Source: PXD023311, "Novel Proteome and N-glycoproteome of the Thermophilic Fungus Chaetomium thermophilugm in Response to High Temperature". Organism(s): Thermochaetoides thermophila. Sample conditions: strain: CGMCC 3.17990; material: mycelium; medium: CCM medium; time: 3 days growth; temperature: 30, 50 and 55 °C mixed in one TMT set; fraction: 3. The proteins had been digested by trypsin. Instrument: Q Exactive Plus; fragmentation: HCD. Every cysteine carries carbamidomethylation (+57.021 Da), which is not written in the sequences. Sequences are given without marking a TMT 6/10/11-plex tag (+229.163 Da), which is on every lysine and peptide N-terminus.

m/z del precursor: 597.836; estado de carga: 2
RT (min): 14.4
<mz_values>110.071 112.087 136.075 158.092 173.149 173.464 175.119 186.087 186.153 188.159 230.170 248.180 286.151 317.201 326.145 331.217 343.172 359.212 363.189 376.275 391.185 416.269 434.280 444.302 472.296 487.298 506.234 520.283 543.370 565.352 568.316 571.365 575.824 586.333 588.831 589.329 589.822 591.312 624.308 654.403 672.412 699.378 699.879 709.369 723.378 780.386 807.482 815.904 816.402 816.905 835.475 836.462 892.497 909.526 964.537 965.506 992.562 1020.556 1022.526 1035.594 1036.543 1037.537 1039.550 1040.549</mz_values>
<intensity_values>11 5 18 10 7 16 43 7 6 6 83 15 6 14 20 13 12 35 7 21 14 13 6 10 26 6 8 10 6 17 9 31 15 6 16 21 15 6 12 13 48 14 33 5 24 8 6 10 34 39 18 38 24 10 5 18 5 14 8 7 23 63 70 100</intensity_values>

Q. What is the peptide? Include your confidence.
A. EIVTYGQR (prob. 99%)

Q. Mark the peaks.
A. 112.087 = imm. R-NH3, 136.075 = imm. Y, 158.092 = y1-NH3, 175.119 = y1, 230.170 = tag ion, 286.151 = y2-NH3, 331.217 = a1, 343.172 = y3-NH3, 359.212 = b1, 444.302 = a2, 472.296 = b2, 506.234 = y4-NH3, 543.370 = a3, 571.365 = b3, 588.831 = precursor-H2O++, 589.329 = precursor-NH3++, 624.308 = y5, 654.403 = b4-H2O, 672.412 = b4, 723.378 = y6, 807.482 = a5, 835.475 = b5, 836.462 = y7, 892.497 = b6, 992.562 = a7, 1020.556 = b7

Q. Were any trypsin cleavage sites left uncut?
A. No, none.

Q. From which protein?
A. Non-structural maintenance of chromosomes element 1 homolog (CTHT_0038170, G0S8A9, Chaetomium thermophilum), residues 242 to 249.

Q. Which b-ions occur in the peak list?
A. b1, b2, b3, b4, b5, b6 and b7.

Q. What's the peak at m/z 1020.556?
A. m/z 1020.556 is assigned as b7, that is, the first 7 residues (EIVTYGQ), charge 1+.